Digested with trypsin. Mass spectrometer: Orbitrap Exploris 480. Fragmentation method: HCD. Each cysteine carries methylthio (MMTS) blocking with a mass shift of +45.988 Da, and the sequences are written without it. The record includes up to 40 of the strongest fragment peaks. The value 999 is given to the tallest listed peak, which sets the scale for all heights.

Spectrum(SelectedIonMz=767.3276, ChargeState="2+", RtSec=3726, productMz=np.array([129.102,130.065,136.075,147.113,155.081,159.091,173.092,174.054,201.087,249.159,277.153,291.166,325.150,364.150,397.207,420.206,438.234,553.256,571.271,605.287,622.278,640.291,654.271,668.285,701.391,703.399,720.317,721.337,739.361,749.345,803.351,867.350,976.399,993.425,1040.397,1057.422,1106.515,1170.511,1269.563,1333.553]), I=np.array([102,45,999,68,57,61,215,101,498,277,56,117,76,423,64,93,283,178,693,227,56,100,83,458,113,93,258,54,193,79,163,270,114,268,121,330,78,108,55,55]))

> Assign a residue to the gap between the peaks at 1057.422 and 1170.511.
Gap of 113.089 observed, consistent with residue mass 113.084 for leucine or isoleucine (L/I).

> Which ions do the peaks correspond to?
147.113 -> y1; 291.166 -> y3; 420.206 -> y4; 605.287 -> y6; 720.317 -> y7; 867.350 -> y8; 1057.422 -> y9; 1170.511 -> y10; 201.087 -> b2; 364.150 -> b3; 129.102 -> y1-H2O; 803.351 -> y8-CH4SO; 993.425 -> y9-CH4SO; 1040.397 -> y9-NH3; 1106.515 -> y10-CH4SO; 173.092 -> a2; 249.159 -> int(YI-CO); 277.153 -> int(YI); 136.075 -> imm(Y); 159.091 -> imm(W)

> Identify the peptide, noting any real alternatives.
AEYIW[+3.9949]M[+15.9949]DGQEGSK
Confidence in the match: 90%

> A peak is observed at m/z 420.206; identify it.
Assignment for m/z 420.206: y4, i.e. the last 4 residues (EGSK), charge 1+.

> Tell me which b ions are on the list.
b2 and b3.

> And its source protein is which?
Glutamine synthetase (AXG93_2899s1310, A0A176VCM0), residues 91 to 103; the same sequence is also encoded elsewhere (other genes: 1).

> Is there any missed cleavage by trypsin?
No site was missed.